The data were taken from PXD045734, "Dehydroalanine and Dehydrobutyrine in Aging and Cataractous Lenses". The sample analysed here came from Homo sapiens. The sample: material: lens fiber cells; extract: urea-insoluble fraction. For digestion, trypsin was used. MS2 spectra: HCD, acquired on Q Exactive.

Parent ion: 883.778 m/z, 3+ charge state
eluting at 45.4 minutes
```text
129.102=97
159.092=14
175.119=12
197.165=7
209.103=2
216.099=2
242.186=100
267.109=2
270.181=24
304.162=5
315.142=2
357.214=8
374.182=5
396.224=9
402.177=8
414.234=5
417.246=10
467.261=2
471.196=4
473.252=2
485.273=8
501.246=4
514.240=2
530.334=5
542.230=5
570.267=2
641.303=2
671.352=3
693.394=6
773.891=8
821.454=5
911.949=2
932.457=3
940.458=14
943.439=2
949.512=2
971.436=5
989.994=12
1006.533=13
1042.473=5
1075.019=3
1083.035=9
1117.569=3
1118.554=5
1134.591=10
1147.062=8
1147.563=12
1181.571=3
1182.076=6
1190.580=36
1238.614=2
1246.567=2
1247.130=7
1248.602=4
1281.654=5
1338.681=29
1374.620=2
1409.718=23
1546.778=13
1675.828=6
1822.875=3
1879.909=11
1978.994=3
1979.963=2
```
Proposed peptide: (cam)-VLSGAWVGFEHAGFQGQQYILER
Posterior probability: 75%
Interpreted peaks: y1 at 175.119, y2 at 304.162, y3 at 417.246, y4 at 530.334, y5 at 693.394, y6 at 821.454, y7 at 949.512, y8 at 1006.533, y9 at 1134.591, y10 at 1281.654, y11 at 1338.681, y12 at 1409.718, y13 at 1546.778, y13++ at 773.891, y14 at 1675.828, y15 at 1822.875, y15++ at 911.949, y16 at 1879.909, y16++ at 940.458, y17 at 1978.994, y17++ at 989.994, y18++ at 1083.035, y19++ at 1118.554, y20++ at 1147.062, y21++ at 1190.580, y22++ at 1247.130, b2 at 270.181, b3 at 357.214, b4 at 414.234, b5 at 485.273, b6 at 671.352, y9-NH3 at 1117.569, y21-H2O++ at 1181.571, y21-NH3++ at 1182.076, y22-NH3++ at 1238.614, b4-H2O at 396.224, b5-H2O at 467.261, a1 at 129.102, a2 at 242.186, internal HA at 209.103, internal SGA at 216.099, internal EH at 267.109, internal SGAW at 402.177, internal GFEH at 471.196, imm W at 159.092, y20++ isotope at 1147.563